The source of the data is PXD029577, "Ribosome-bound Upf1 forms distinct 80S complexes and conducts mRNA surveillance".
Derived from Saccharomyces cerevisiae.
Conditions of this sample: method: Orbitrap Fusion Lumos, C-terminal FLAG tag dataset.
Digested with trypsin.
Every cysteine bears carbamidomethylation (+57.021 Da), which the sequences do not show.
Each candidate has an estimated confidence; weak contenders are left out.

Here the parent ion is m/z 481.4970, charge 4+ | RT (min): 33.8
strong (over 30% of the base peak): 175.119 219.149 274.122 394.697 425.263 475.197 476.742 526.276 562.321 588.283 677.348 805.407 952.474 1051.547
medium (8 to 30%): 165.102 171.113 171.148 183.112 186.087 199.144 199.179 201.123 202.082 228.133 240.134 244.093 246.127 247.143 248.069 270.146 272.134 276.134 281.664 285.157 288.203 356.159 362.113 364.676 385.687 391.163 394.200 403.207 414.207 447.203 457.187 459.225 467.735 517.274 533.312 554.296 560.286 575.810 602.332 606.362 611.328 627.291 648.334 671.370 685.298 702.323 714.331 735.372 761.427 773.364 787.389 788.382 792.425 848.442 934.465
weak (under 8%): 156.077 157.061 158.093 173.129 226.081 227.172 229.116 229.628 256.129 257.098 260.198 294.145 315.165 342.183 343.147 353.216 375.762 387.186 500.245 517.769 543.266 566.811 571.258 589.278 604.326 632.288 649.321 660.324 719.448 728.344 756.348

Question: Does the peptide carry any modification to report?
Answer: No reportable modification.

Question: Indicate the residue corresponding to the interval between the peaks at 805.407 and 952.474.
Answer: Gap of 147.067 observed, consistent with residue mass 147.068 for phenylalanine (F).

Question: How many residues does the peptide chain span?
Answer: Peptide length = 16 residues.

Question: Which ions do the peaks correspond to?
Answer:
m/z 526.28: y8++
m/z 562.32: y4+
m/z 476.74: y7++
m/z 475.20: b4+
m/z 805.41: y6+
m/z 952.47: y7+
m/z 677.35: y5+
m/z 274.12: b2+
m/z 425.26: y3+
m/z 219.15: internal-VF-CO
m/z 175.12: y1+
m/z 588.28: b5+
m/z 394.70: y6-NH3++
m/z 1051.55: y8+
m/z 288.20: y2+
m/z 467.74: y7-H2O++
m/z 575.81: y9++
m/z 362.11: internal-CSN
m/z 394.20: y6-H2O++
m/z 457.19: b4-H2O+
m/z 171.15: internal-VV-CO
m/z 788.38: y6-NH3+
m/z 517.27: y8-H2O++
m/z 228.13: internal-NL
m/z 773.36: b7+
m/z 247.14: internal-VF
m/z 202.08: internal-SN
m/z 391.16: internal-FQD
m/z 447.20: a4+
m/z 611.33: y10++
m/z 403.21: y6++
m/z 685.30: b6-NH3+
m/z 787.39: y6-H2O+
m/z 248.07: internal-CS
m/z 702.32: b6+
m/z 199.14: internal-VV
m/z 285.16: internal-NAV
m/z 171.11: internal-AV
m/z 246.13: a2+
m/z 276.13: internal-FQ
m/z 186.09: internal-NA
m/z 934.47: y7-H2O+
m/z 560.29: a5+
m/z 244.09: internal-QD
m/z 281.66: y4++
m/z 660.32: y5-NH3+
m/z 315.17: internal-SNL
m/z 343.15: b3-H2O+
m/z 571.26: b5-NH3+
m/z 158.09: y1-NH3+

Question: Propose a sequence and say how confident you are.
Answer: ICSNLNAVVFQDHHLR (very strong)